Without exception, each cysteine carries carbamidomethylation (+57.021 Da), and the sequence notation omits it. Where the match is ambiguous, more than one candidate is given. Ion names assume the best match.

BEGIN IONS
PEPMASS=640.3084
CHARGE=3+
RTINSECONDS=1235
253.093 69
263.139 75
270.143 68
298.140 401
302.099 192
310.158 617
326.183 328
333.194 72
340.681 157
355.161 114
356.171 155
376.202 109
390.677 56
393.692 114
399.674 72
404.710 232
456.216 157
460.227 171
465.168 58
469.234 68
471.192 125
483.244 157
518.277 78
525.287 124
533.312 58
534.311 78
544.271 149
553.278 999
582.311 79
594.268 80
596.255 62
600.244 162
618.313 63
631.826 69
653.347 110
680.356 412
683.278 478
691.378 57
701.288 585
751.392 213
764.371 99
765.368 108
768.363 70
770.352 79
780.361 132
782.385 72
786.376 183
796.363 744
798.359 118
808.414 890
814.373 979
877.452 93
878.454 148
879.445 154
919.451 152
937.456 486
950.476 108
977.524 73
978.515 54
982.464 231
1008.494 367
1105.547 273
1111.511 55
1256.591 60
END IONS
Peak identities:
253.093	int HD
298.140	int PAE
326.183	y3+
340.681	y4++
355.161	int PAEG
356.171	b3+
376.202	y5++
404.710	y6++
456.216	b8++
460.227	y7-H2O++
469.234	y7++
525.287	int AK[Biotin]V
544.271	y9-H2O++
553.278	y9++
582.311	int GAK[Biotin]V
600.244	b5+
680.356	y4+
683.278	b6-H2O+
701.288	b6+
751.392	y5+
782.385	y13++
786.376	a7+
796.363	b7-H2O+
808.414	y6+
814.373	b7+
919.451	y7-H2O+
937.456	y7+
982.464	b9+
1008.494	y8+
1105.547	y9+
1111.511	b10+
Assignment: AFHDETLPAEGAK[Biotin]VAH
Certainty: 90%
Modified residues: biotinylation on K13
Molecular formula: C85H127N23O26S
Theoretical neutral mass: 1917.9043 Da
Mass error: -0.5 ppm
Intensity explained: 73%
Bond coverage: 10 of 15
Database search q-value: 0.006
Organism: Myxococcus xanthus
Measured neutral mass: 1917.903 Da
Termini: one end was not made by the enzyme

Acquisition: The biological material was derived from Myxococcus xanthus. Recorded for this sample: material: cells; treatment: biotin 100 µM and cephalexin 35 µg/ml; time: 4 h; medium: 1% CTT liquid medium; extract: streptavidin enrichment of biotinylated proteins, on-bead tryptic digest. Digested with trypsin. Instrument: Orbitrap Exploris 480 (fragmentation by HCD).